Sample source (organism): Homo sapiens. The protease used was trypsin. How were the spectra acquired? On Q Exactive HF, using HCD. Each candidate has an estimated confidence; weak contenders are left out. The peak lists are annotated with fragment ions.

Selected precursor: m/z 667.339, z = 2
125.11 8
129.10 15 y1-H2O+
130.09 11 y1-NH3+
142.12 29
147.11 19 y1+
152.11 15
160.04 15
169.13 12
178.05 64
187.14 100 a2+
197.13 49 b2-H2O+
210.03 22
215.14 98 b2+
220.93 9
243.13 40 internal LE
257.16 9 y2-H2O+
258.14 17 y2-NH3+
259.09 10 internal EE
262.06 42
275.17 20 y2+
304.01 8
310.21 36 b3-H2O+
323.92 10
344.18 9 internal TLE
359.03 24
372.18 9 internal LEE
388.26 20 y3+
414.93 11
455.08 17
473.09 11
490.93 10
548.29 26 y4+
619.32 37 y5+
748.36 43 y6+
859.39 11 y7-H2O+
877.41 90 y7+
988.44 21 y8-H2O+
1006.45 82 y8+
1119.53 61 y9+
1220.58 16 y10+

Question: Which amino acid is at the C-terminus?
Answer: K = lysine.

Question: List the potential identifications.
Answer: {"LTLEEEAC(+57.02)LQK": 0.99}

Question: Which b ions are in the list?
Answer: b2.

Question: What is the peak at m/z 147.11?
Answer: m/z 147.11 corresponds to y1+, i.e. the last residue (K), charge 1+.

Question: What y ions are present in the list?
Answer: y1, y2, y3, y4, y5, y6, y7, y8, y9 and y10.